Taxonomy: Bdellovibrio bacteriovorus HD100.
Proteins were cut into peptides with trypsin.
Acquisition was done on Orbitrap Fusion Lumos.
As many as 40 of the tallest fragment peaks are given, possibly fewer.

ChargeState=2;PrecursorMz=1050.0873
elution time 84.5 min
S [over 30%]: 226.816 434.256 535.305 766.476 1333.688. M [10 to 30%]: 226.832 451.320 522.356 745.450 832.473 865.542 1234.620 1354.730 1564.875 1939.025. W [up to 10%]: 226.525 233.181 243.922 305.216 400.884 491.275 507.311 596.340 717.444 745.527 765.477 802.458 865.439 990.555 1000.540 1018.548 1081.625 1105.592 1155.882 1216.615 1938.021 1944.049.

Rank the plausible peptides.
(+304.21)-ETPISWSEVPFAK(+304.21)
Confidence: almost certain

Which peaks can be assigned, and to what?
ion	m/z
tag ion	305.216
b1	434.256
y1	451.320
a2	507.311
y2	522.356
b2	535.305
a4	717.444
b4	745.450
y4	766.476
b5	832.473
y5	865.542
a6	990.555
b6-H2O	1000.540
b6	1018.548
y7	1081.625
b7	1105.592
b8-H2O	1216.615
b8	1234.620
b9	1333.688
y9	1354.730
y11	1564.875

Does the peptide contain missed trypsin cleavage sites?
The peptide contains none.